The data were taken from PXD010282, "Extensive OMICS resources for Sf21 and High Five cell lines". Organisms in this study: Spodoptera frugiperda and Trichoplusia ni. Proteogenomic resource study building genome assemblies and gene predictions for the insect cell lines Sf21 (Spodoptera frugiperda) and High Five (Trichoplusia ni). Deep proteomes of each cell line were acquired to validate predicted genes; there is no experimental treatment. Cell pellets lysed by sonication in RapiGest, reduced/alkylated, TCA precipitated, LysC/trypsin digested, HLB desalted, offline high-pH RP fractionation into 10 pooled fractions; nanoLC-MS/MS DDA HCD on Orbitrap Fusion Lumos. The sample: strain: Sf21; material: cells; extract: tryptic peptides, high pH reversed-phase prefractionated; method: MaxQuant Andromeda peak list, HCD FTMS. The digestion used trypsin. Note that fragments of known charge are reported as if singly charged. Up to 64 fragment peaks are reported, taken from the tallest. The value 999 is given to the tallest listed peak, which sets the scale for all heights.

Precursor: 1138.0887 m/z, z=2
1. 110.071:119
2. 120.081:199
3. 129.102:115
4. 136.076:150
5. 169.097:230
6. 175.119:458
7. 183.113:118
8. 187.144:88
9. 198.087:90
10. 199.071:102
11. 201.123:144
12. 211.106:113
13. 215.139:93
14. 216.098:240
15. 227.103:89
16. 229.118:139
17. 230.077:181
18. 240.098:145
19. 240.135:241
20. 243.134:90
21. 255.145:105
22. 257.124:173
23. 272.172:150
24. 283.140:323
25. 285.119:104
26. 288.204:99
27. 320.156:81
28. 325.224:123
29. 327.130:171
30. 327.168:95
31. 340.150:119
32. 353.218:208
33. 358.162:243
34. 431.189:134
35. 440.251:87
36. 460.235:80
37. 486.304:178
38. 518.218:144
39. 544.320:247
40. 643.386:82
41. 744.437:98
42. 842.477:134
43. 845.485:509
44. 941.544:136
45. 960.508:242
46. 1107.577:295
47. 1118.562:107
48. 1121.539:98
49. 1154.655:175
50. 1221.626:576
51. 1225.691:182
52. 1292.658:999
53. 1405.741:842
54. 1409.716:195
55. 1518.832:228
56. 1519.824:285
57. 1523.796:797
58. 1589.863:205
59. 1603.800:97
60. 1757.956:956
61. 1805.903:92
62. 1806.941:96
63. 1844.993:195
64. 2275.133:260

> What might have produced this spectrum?
- SSQQSPAALLANFDTTVQQIR	probable
- SQSQSPAALLANFDTTVQQIR	outside chance

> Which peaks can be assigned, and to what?
1292.658: y11
1757.956: y16
1405.741: y12
1221.626: y10
845.485: y7
175.119: y1
1107.577: y9
1519.824: y13 isotope
544.320: y4
960.508: y8
240.135: int(PAA)
216.098: int(SQ)
169.097: int(PA)
1518.832: y13
353.218: int(PAAL)
1589.863: y14
120.081: imm. F
1844.993: y17
257.124: int(QQ)
518.218: b5
201.123: int(TV)
431.189: b4
183.113: int(TV-18)
285.119: b3-18
288.204: y2
744.437: y6
327.168: int(SPAA)
198.087: int(SQ-18)
643.386: y5

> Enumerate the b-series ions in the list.
b4 and b5.

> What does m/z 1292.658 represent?
m/z 1292.658 is y11: the last 11 residues (ANFDTTVQQIR), charge 1+.

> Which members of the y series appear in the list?
y1, y2, y4, y5, y6, y7, y8, y9, y10, y11, y12, y13, y14, y16 and y17.

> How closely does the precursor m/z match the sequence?
Calculation gives m/z 1138.0875, hence an error of +1.1 ppm.